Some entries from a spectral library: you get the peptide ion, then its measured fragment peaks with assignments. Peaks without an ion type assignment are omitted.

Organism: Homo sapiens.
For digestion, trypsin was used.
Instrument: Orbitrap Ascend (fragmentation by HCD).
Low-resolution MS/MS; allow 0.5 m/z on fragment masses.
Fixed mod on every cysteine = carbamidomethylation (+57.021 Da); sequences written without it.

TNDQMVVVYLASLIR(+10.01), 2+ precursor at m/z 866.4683
185.1	278 [y1]
314.1	217 [b3-NH3]
442.2	225 [b4-NH3]
562.2	228 [a5]
569.3	233 [y5]
590.2	180 [b5]
661.4	291 [a6]
682.5	189 [y6]
689.4	198 [b6]
845.5	819 [y7]
869.5	233 [b8-H2O]
870.5	253 [b8-NH3]
944.6	710 [y8]
1043.7	1000 [y9]
1142.7	618 [y10]
1143.7	380 [y10 isotope]
1273.8	282 [y11]
P(correct): 0.99